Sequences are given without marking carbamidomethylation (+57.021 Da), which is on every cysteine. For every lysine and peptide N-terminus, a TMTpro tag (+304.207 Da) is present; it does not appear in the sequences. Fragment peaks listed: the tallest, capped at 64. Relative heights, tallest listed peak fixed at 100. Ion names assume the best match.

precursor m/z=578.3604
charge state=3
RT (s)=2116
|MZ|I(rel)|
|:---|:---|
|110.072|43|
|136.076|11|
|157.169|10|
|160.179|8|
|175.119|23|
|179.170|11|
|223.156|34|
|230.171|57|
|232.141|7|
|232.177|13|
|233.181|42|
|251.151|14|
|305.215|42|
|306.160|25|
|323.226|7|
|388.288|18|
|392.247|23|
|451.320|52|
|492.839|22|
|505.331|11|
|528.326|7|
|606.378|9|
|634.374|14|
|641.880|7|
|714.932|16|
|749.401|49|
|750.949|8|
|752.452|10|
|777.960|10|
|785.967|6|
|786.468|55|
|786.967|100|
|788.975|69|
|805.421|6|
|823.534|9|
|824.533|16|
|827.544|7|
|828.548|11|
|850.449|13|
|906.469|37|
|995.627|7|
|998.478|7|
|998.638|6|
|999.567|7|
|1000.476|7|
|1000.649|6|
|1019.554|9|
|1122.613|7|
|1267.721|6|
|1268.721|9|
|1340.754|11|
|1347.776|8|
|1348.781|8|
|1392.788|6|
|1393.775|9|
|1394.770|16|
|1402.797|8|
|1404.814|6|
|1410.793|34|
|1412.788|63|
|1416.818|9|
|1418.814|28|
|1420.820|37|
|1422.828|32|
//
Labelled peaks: 451.320 y1 +K, 492.839 y3 2+ +TK, 392.247 b1 +S, 505.331 b2 +L, 634.374 b3 +E, 749.401 b4 +D, 850.449 b5 +T, 641.880 b6 2+ +K, 606.378 a3, 305.215 cleaved tag
Putative IDs:
1. SLEDTKK | very high, 98%
PTMs: only the fixed ones | Elemental formula: C58[13C]21H136N12[15N]6O23 | Precursor error: +2.4 ppm | Share of listed intensity explained: 19% | Backbone bonds with an ion: 6 of 6 | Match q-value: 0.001 | Protein: Dystonin (DST, Q03001)

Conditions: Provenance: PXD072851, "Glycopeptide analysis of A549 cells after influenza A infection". The sample: organism: Homo sapiens; influenza A virus; strain: A549; material: cells; fraction: F13. The peptides result from digestion with trypsin. The data were collected using HCD fragmentation.